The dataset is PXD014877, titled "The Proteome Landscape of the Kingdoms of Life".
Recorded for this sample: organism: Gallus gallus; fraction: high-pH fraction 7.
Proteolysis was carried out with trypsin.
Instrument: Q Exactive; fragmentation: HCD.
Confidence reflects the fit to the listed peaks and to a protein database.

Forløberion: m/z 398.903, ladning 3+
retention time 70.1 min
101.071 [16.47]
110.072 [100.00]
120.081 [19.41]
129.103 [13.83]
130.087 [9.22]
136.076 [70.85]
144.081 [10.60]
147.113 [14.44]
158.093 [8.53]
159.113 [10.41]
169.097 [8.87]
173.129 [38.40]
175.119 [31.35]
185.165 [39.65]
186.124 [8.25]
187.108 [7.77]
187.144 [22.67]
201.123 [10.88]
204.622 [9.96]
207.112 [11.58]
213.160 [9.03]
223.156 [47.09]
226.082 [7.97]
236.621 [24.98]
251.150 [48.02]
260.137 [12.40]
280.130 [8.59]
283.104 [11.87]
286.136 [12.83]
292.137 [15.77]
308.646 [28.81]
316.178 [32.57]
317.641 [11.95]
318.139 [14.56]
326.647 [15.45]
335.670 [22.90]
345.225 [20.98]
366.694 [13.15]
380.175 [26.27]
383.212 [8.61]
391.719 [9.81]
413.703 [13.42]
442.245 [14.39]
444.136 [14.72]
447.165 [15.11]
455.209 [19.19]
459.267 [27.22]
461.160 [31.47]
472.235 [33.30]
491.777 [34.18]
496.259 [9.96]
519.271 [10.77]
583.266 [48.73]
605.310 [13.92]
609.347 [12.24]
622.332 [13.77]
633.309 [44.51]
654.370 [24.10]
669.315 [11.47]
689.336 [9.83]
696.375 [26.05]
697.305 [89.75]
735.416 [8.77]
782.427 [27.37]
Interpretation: VLSIQSH[+57.0215]VVR
Reliability: 35%
Fragment assignments: y1 = 175.119; y5 = 654.370; y6 = 782.427; y6++ = 391.719; y8++ = 491.777; b2 = 213.160; y1-NH3 = 158.093; a2 = 185.165; imm Q = 101.071; imm H = 110.072